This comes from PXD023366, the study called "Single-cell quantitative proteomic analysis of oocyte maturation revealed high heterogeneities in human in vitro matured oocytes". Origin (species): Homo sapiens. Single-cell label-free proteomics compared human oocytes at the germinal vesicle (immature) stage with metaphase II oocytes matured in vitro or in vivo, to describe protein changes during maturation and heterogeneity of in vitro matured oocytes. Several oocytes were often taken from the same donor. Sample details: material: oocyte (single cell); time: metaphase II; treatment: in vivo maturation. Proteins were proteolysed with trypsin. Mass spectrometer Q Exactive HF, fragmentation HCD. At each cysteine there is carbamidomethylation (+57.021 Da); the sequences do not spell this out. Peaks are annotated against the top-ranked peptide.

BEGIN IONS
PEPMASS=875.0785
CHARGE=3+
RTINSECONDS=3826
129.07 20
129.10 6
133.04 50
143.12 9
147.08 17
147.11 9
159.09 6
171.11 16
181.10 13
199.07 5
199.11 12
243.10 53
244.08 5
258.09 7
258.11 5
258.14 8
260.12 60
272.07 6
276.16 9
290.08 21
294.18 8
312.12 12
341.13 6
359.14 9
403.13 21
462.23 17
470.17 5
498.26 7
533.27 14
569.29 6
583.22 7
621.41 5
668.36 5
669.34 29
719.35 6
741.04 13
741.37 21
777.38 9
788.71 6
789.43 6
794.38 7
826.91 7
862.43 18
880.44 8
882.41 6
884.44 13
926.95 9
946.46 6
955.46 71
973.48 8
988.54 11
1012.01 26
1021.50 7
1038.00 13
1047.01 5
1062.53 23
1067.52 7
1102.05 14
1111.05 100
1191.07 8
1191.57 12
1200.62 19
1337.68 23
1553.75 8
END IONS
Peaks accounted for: 129.10 -> y1-H2O, 133.04 -> C(cam) immonium, 143.12 -> internal-LG-CO, 147.11 -> y1, 159.09 -> W immonium, 171.11 -> internal-LG, 181.10 -> internal-PT-H2O, 199.11 -> internal-PT, 243.10 -> b2, 258.09 -> internal-CP, 258.11 -> internal-GEA, 258.14 -> y2-H2O, 272.07 -> internal-EC-H2O, 276.16 -> y2, 290.08 -> internal-EC, 341.13 -> internal-CPT-H2O, 359.14 -> internal-CPT, 403.13 -> b3, 462.23 -> y3, 498.26 -> internal-PTLGE, 533.27 -> y4, 569.29 -> internal-PTLGEA, 583.22 -> b5-H2O, 669.34 -> y10^2, 719.35 -> y5, 741.04 -> y19^3, 741.37 -> y19^3 13C, 777.38 -> y12^2, 794.38 -> y20^3, 826.91 -> y13^2, 862.43 -> y14^2, 926.95 -> y15^2, 946.46 -> y16-H2O^2, 955.46 -> y16^2, 988.54 -> y7, 1012.01 -> y17^2, 1062.53 -> y18^2, 1102.05 -> y19-H2O^2, 1111.05 -> y19^2, 1191.07 -> y20^2, 1191.57 -> y20^2 13C, 1200.62 -> y9, 1337.68 -> y10, 1553.75 -> y12
Candidate: [Acetyl]-AECPTLGEAVTDHPDRLWAWEK - 0.99
PTMs: acetylation on the N-terminus
Error: -1.4 ppm
Share of listed intensity explained: 77%
Protein: T-cell leukemia/lymphoma protein 1A (TCL1A, P56279)
Protein positions: 2-23
Taxon: Homo sapiens
Precursor neutral mass: 2622.214 Da
Order not shown by the fragments: A1-E2, T11-D12, P14-D15, R16-L17